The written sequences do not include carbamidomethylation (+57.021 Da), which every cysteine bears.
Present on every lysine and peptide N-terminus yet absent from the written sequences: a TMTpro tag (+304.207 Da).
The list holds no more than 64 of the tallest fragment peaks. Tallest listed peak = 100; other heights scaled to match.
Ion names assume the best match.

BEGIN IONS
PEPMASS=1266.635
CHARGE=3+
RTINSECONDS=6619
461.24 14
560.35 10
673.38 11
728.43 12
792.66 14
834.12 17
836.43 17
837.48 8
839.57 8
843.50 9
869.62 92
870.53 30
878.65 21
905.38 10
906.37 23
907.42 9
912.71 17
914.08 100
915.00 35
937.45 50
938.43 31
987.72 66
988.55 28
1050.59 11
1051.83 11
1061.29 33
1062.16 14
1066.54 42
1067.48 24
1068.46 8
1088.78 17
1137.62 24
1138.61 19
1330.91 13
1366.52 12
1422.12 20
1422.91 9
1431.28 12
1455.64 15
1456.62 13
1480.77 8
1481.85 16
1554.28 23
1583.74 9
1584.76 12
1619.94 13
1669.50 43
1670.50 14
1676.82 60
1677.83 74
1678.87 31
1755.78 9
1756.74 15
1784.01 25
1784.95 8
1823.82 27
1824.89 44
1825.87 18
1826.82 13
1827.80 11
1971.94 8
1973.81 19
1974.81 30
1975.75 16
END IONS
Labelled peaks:
y4+: 461.24
y5+ +V: 560.35
y6+ +L: 673.38
y7+ +Y: 836.43
y8+ +T: 937.45
y9+ +I: 1050.59
y10+ +S: 1137.62
y13+ +DEV: 1480.77
y15+ +PV: 1676.82
y16+ +F: 1823.82
y16++: 912.71
b12+: 1584.76
b13++ +T: 843.50
b14+ +A: 1756.74
b16+ +AF: 1974.81
b16++: 987.72
b17++ +F: 1061.29
b24++: 1431.28
b25++ +T: 1481.85
b27++ +YL: 1619.94
b28++ +V: 1669.50
b30++ +QT: 1784.01
b24-H2O++: 1422.12
b26-H2O++: 1554.28
y7+ iso1: 837.48
y8+ iso1: 938.43
y10+ iso1: 1138.61
y15+ iso1: 1677.83
b16+ iso1: 1975.75
Peptide: ATIAN(+0.98)MCPEYGATAAFFPVDEVSITYLVQTGR (0.25)
Measured neutral mass: 3796.883 Da

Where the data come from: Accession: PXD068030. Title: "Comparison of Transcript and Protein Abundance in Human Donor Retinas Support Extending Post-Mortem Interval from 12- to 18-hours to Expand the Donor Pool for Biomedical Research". Species: Homo sapiens. Retina punches were lysed in SDS/TEAB by bead beating and sonication, then S-Trap trypsin digested and TMTpro 16-plex labelled. The mixture was split into 20 online high-pH fractions, then run on low-pH 140-min RP LC on an Orbitrap Eclipse with SPS-MS3. Sample conditions: material: retina (macular punch inferior to fovea); mixed in multiplex: post-mortem interval 12 h and 18 h, 7 donors; fraction: high pH fraction 30% acetonitrile. The peptides come from proteins digested with trypsin. Acquisition details: instrument Orbitrap Eclipse, fragmentation CID. Expect fragment mass errors of up to 0.5 m/z.